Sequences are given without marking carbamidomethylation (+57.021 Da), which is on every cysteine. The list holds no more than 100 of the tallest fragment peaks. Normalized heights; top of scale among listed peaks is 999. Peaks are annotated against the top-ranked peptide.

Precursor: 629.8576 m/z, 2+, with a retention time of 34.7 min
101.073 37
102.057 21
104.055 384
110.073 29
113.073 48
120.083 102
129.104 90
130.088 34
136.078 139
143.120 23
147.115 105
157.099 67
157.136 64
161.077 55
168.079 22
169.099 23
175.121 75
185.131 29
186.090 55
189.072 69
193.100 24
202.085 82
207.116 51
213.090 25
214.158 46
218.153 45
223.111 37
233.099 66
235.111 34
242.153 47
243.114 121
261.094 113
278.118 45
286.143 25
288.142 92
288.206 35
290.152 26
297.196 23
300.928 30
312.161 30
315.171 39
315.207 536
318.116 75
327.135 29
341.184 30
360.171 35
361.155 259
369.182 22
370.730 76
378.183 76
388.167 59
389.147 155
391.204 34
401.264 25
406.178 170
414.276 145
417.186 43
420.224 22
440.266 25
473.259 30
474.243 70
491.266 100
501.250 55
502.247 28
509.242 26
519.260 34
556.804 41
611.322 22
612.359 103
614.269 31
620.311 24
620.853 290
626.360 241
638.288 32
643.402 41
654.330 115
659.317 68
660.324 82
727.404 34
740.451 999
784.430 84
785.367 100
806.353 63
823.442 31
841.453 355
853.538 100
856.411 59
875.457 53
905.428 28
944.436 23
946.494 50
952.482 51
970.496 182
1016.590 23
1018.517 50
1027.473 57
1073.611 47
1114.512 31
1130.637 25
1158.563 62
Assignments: 101.073 is a1; 129.104 is y1-H2O; 130.088 is y1-NH3; 136.078 is Imm-Y; 147.115 is y1; 168.079 is b2-H2O; 186.090 is b2; 243.114 is b3; 278.118 is GGY internal; 370.730 is y7²⁺; 378.183 is a4; 388.167 is b4-H2O; 389.147 is b4-NH3; 391.204 is GGYI internal; 406.178 is b4; 440.266 is y4-NH3; 491.266 is a5; 501.250 is b5-H2O; 519.260 is b5; 556.804 is b11²⁺; 620.853 is prec-H2O²⁺; 643.402 is y6; 740.451 is y7; 853.538 is y8; 1130.637 is y11
Plausible peptides:
#1 QGGYIPSVRPGK, probability 99%
Modified residues: none; Elemental formula: C56H91N17O16; Calculated mass: 1257.6830 Da; Matched intensity: 35%; Bond coverage: 7 of 11; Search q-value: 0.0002; Precursor neutral mass: 1257.701 Da; Stretches of unproven order: S7-G11
Probably mixed in: VGMEGGTPDVPAK, charge 2, m/z 629.32; its peaks: 157.099 is b2; 218.153 is y2; 288.142 is b3; 315.207 is y3; 414.276 is y4; 417.186 is b4; 626.360 is y6; 727.404 is y7; 784.430 is y8; 841.453 is y9; 970.496 is y10; 1158.563 is y12

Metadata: The enzyme used for digestion was trypsin. Fragmentation by HCD; spectra measured on Q Exactive HF-X.